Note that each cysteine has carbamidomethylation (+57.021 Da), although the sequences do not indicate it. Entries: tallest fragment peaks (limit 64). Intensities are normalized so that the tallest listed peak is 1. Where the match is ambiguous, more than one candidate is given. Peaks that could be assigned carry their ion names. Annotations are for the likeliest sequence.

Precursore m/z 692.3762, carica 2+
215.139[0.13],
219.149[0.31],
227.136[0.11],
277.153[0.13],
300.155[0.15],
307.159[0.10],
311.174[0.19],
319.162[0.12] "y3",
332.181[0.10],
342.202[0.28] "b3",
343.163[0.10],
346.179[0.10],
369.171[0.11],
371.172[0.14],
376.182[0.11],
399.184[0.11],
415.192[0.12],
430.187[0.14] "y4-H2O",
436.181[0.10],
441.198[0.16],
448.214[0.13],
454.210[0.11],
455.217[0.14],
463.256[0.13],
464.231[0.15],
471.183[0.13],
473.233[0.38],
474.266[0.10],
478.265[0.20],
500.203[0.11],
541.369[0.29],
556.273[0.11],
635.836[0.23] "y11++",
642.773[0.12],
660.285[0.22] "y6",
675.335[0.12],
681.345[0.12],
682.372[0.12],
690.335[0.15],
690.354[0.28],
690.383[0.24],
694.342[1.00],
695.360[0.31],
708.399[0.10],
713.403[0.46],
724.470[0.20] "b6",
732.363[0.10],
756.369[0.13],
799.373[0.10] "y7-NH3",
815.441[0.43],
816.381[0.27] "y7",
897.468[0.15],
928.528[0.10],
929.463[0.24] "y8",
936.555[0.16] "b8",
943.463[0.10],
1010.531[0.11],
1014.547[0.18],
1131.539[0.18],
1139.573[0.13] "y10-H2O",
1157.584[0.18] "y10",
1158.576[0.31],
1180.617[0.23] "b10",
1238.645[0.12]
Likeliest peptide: ILDLLRPDEN[Deamidated]GK
Posterior probability: 0.98
Other contenders: n/a
Modified residues: deamidation on N10 | Formula: C60H102N16O21 | Theoretical neutral mass: 1382.7405 Da | Share of listed intensity explained: 21% | Bond coverage: 9 of 11 | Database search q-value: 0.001 | Observed mass: 1382.738 Da | Order taken from the database: P7-D8, G11-K12

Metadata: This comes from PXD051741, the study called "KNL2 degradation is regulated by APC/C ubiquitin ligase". Derived from Arabidopsis thaliana. Conditions of this sample: extract: IgG bead affinity purification, in-gel tryptic digest. Cleaved with trypsin. Instrument = maXis.